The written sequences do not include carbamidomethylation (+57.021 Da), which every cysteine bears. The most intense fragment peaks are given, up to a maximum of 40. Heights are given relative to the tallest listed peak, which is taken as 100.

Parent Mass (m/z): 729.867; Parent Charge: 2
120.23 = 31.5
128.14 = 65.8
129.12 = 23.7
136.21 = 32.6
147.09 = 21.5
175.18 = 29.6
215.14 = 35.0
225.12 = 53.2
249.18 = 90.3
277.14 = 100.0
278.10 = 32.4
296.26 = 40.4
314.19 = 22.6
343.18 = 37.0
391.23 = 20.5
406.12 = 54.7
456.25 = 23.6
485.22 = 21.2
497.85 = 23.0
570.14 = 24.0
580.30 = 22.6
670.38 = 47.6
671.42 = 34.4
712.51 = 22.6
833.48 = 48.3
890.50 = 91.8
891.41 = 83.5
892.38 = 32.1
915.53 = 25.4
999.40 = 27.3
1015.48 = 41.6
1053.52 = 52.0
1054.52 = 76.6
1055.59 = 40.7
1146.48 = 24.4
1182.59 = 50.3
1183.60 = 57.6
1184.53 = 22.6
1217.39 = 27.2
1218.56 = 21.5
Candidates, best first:
#1 FEEYGYTLIAPR (near certain)
Elemental formula: C69H99N15O20
Calculated monoisotopic mass: 1457.7191 Da
Matched intensity: 40%
Cleavages seen: 8 of 11
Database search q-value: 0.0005
Source protein: Voltage-dependent calcium channel subunit alpha-2/delta-1a isoform X1 (cacna2d1a, A0A8M3ARM5)
Location: 643-654
Protein's organism: Danio rerio
Matched peaks:
mz,ion
136.21,immonium Y
175.18,y1
249.18,a2
277.14,b2
343.18,y3
406.12,b3
456.25,y4
670.38,y6
833.48,y7
890.50,y8
1053.52,y9
1182.59,y10

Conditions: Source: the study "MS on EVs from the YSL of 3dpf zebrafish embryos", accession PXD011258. Sample from Danio rerio. Sample details: material: extracellular vesicles. Enzyme used for proteolysis: trypsin. Instrument: LTQ Orbitrap, HCD. Expect fragment mass errors of up to 0.5 m/z.